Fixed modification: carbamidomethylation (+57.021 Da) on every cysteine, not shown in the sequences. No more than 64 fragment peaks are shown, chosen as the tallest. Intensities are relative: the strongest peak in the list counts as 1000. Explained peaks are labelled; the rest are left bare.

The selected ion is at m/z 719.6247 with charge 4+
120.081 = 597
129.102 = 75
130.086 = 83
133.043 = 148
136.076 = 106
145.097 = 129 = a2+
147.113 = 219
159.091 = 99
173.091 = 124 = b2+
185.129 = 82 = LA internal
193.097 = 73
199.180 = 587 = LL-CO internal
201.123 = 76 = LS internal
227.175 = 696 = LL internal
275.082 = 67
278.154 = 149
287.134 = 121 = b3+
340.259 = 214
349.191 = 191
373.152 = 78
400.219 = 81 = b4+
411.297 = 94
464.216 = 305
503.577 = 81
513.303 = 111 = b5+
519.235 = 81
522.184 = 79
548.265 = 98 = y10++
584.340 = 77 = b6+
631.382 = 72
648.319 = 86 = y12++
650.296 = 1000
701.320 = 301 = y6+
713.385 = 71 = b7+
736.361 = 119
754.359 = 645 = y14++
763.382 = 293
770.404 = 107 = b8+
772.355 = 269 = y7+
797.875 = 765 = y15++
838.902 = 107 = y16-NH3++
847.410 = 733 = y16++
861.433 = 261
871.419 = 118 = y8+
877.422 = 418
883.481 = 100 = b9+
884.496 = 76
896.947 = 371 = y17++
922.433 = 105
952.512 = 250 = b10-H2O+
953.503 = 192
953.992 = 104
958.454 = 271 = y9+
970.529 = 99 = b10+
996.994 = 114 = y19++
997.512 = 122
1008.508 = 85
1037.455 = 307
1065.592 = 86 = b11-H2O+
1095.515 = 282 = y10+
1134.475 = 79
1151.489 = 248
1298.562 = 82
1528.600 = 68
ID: TANLLAEGLSLVVSPDSIHSVAPENEGR
Conf.: 99%
Calculated mass: 2874.4723 Da
Precursor mass error: -0.9 ppm
Explained intensity: 52%
Bonds covered: 19 of 27
From protein: Transmembrane protein 43 (Tmem43, Q5XIP9)
Organism: Rattus norvegicus

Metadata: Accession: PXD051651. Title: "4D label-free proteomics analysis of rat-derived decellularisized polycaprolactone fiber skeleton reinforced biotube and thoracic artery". The specimen is from Rattus norvegicus. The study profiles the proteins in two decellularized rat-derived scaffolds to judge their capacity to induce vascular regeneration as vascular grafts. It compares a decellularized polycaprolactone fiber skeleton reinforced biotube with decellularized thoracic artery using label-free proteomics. Experimental condition: material: decellularized polycaprolactone fiber reinforced biotube. Digest: trypsin. MS/MS on Orbitrap Fusion, fragmentation by HCD.